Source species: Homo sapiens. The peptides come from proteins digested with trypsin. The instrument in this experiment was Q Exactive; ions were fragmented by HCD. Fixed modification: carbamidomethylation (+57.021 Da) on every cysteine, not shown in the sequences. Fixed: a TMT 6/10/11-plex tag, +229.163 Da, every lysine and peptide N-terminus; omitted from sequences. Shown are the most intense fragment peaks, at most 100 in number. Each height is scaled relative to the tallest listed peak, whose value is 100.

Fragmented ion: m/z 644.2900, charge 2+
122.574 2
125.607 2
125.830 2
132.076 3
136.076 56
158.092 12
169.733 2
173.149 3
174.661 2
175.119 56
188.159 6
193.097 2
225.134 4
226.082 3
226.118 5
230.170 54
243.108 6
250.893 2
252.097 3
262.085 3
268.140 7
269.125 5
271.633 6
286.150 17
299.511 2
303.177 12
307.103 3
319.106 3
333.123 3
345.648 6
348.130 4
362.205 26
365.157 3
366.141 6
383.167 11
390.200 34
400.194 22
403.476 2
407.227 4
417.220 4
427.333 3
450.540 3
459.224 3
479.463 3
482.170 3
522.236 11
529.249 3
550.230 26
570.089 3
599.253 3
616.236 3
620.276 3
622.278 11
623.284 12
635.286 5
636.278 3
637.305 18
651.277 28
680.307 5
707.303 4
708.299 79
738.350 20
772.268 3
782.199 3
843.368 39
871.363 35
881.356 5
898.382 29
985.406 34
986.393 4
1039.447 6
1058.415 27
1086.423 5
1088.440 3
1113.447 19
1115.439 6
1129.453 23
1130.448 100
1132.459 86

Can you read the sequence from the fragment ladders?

The precursor at m/z 644.2900, charge 2+, has a neutral mass of 1286.565 Da.

With water plus a proton (19.018) as the starting point, the y ladder from the C-terminus reads:
y1 175.119: +156.101 = R
y2 303.177: +128.058 = Q
y3 417.220: +114.043 = N
y5 637.305: +220.085 = a gap that may be G + Y (this step gives no order)
y6 738.350: +101.045 = T
y7 898.382: +160.032 = C(+57.02)
What is left from the last y ion to MH+: 389.19 = C(+57.02) with the terminal +229.16

Beginning at a proton (1.007), read the b ions from the N-terminus:
b1 390.200: +389.193 = C(+57.02) with the terminal +229.16
b2 550.230: +160.030 = C(+57.02)
b3 651.277: +101.047 = T
b4 708.299: +57.022 = G
b5 871.363: +163.064 = Y
b6 985.406: +114.043 = N
From the last b ion up to MH+ less water: 284.16 = a gap that may be Q + R (this step gives no order)

The peptide CCTGYNQR is the match, with a theoretical mass of 1286.570 Da.

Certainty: high, 99%
Peak identities:
* 136.076 = imm(Y)
* 158.092 = y1-NH3
* 175.119 = y1
* 230.170 = tag ion
* 243.108 = int. NQ
* 262.085 = int. CT
* 286.150 = y2-NH3
* 303.177 = y2
* 319.106 = int. CTG
* 362.205 = a1
* 390.200 = b1
* 400.194 = y3-NH3
* 417.220 = y3
* 482.170 = int. CTGY
* 522.236 = a2
* 550.230 = b2
* 620.276 = y5-NH3
* 623.284 = a3
* 635.286 = precursor-H2O^2+
* 637.305 = y5
* 651.277 = b3
* 680.307 = a4
* 708.299 = b4
* 738.350 = y6
* 843.368 = a5
* 871.363 = b5
* 881.356 = y7-NH3
* 898.382 = y7
* 985.406 = b6